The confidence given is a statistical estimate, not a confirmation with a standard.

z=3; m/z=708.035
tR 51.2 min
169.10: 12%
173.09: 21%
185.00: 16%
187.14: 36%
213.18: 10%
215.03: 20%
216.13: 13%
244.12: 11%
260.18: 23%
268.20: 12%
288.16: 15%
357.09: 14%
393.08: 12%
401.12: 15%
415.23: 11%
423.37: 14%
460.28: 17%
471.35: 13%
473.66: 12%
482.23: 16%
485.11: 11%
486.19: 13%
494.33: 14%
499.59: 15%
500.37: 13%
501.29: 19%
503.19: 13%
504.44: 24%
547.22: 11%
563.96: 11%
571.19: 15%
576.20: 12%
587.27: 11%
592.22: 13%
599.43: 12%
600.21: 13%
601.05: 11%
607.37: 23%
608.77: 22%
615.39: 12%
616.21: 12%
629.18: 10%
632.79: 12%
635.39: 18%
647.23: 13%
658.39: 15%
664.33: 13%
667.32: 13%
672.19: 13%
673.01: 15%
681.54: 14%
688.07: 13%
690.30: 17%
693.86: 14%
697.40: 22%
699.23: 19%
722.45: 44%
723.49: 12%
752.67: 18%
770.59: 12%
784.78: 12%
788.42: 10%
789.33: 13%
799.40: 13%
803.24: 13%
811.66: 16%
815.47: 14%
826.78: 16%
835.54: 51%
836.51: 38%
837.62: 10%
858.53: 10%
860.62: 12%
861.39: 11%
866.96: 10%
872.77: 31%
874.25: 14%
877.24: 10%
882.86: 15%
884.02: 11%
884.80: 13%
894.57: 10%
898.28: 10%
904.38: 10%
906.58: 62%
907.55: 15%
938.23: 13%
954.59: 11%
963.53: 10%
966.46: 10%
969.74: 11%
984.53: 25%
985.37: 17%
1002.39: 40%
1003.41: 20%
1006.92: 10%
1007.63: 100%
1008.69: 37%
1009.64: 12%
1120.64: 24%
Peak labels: a2 187.14, y2 260.18, b3-H2O 268.20, b4 401.12, y4 460.28, b5-H2O 482.23, y5 607.37, b12^2+ 608.77, y6 722.45, y6 M+1 723.49, y7 835.54, y8 906.58, y8 M+1 907.55, y18^2+ 954.59, b10 1002.39, b10 M+1 1003.41, y9 1007.63, y9 M+1 1008.69, y10 1120.64
First choice: LTADVDGDSQITALDFSLIK
Confidence: 99%
Formula: C93H152N22O34 | Calculated mass: 2121.0841 Da | Intensity explained: 34% | Source protein: Alpha-galactosidase (Ccel_1597, B8I2F6) | Residues: 439-458 | Species: Ruminiclostridium cellulolyticum

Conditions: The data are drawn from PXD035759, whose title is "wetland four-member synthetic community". Proteins were subjected to digestion with trypsin. Measured on LTQ Orbitrap Elite (HCD). Fragment tolerance: 0.5 m/z.